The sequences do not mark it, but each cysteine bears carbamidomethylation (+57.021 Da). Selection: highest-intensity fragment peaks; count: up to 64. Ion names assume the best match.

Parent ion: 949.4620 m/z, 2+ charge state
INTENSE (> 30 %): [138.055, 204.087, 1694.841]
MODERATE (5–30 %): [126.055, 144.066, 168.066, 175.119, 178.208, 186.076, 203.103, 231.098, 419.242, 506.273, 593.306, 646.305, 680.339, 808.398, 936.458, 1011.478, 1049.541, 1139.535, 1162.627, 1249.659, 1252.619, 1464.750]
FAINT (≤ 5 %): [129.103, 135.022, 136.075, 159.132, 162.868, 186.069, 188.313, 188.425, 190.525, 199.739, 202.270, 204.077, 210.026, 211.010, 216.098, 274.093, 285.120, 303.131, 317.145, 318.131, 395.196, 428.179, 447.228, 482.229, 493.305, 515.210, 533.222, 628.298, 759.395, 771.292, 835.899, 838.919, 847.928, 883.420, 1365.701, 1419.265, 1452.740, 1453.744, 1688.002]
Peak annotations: y1 +R (175.119), y3 +PF (419.242), y4 +S (506.273), y5 +S (593.306), y6 +S (680.339), y7 +Q (808.398), y8 +Q (936.458), y9 +L (1049.541), y10 +L (1162.627), y11 +S (1249.659), y13 +SQ (1464.750), b2 +TE (231.098), b3 +S (318.131), b5 +QS (533.222), b6 +L (646.305), b7 +L (759.395), b4-H2O (428.179), b5-H2O (515.210), b6-H2O (628.298), a2 (203.103), HexNAc fragment oxonium (138.055), HexNAc fragment oxonium (144.066), HexNAc-2H2O oxonium (168.066), HexNAc-H2O oxonium (186.076), HexNAc oxonium (204.087), Y0++ (847.928), Y0 (1694.841), int. SQ (216.098), int. SQS-H2O (285.120), int. SQS (303.131)
Best match: TESQSLLQQSSSPFR + O-linked sugar of composition HexNAc1 (+203.079 Da) (site open) [0.90]
Observed mass: 1896.909 Da

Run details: The sample under study is from Homo sapiens. The sample: material: cells; genotype: overexpression of Flag-tagged SETD5 and OGT; treatment: Thiamet-G (OGA inhibitor); extract: anti-FLAG immunoprecipitation, SETD5 gel band in-gel tryptic digest. Proteins were subjected to digestion with trypsin. Fragmentation: HCD; instrument: Orbitrap Fusion Lumos.